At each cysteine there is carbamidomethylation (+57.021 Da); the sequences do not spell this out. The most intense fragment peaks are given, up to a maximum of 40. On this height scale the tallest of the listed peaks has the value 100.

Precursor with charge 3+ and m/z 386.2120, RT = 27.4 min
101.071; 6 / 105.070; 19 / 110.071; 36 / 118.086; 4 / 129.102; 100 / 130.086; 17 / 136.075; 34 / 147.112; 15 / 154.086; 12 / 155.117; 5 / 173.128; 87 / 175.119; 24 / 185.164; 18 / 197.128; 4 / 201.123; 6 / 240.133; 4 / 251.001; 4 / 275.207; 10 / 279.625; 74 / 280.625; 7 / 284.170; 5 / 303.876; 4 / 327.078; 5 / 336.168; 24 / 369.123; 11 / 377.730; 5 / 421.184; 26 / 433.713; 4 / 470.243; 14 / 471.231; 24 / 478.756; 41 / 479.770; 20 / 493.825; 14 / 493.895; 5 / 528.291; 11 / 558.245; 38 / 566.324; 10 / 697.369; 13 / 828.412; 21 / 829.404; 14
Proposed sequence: TVKMMYQKK, probability 99%
Protein: Leukocyte elastase inhibitor (SERPINB1, P30740)
Position in protein: 194-202
Measured neutral mass: 1155.614 Da
Order taken from the database: Y6-Q7
Explained peaks:
101.071; 6 "Imm-Q" / 105.070; 19 "none" / 110.071; 36 "none" / 118.086; 4 "none" / 129.102; 100 "y1-H2O" / 130.086; 17 "y1-NH3" / 136.075; 34 "Imm-Y" / 147.112; 15 "y1" / 154.086; 12 "none" / 155.117; 5 "none" / 173.128; 87 "a2" / 175.119; 24 "none" / 185.164; 18 "none" / 197.128; 4 "none" / 201.123; 6 "b2" / 240.133; 4 "none" / 251.001; 4 "none" / 275.207; 10 "y2" / 279.625; 74 "none" / 280.625; 7 "none" / 284.170; 5 "none" / 303.876; 4 "none" / 327.078; 5 "none" / 336.168; 24 "none" / 369.123; 11 "none" / 377.730; 5 "none" / 421.184; 26 "none" / 433.713; 4 "none" / 470.243; 14 "y7-NH3^2" / 471.231; 24 "none" / 478.756; 41 "y7^2" / 479.770; 20 "none" / 493.825; 14 "none" / 493.895; 5 "none" / 528.291; 11 "y8^2" / 558.245; 38 "none" / 566.324; 10 "y4" / 697.369; 13 "y5" / 828.412; 21 "y6" / 829.404; 14 "none"

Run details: The biological material was derived from Homo sapiens. Sample conditions: clinical group: acute myeloid leukemia; method: Q Exactive LC-MS/MS. Protein digestion was performed with trypsin. The fragmentation method was HCD.